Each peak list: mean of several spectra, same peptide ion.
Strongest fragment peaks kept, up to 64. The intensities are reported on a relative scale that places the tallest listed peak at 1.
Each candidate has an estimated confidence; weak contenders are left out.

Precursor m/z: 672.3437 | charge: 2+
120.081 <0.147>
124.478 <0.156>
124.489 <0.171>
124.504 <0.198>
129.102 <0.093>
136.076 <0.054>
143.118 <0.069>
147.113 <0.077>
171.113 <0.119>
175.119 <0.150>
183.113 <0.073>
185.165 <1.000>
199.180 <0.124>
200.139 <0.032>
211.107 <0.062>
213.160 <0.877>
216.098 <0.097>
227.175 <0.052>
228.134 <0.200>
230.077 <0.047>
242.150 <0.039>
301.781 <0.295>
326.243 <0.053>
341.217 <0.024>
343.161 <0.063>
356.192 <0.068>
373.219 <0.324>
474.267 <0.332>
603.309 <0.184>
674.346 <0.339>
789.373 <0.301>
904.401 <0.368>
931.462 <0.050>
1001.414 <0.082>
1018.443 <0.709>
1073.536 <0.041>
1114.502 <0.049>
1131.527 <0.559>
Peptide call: VLLNDDAETPTR
Posterior probability: 0.99
Intensity explained: 77%
Backbone bonds with an ion: 9 of 11
Protein match: Glutaredoxin 2 (grxB, P0AC59)
Residues: 30-41
Residues the ladder does not order: V1-L2, P10-T11
Annotated peaks:
| m/z | ion |
|---|---|
| 175.119 | y1 |
| 373.219 | y3 |
| 474.267 | y4 |
| 603.309 | y5 |
| 674.346 | y6 |
| 789.373 | y7 |
| 904.401 | y8 |
| 1018.443 | y9 |
| 1131.527 | y10 |
| 213.160 | b2 |
| 326.243 | b3 |
| 356.192 | y3-NH3 |
| 1001.414 | y9-NH3 |
| 1114.502 | y10-NH3 |
| 185.165 | a2 |
| 199.180 | internal-LL-CO |
| 200.139 | internal-LN-CO |
| 227.175 | internal-LL |
| 228.134 | internal-LN |
| 230.077 | internal-ND |
| 341.217 | internal-LLN |
| 343.161 | internal-LND |

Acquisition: Taxon: Escherichia coli. Fragmentation technique: HCD.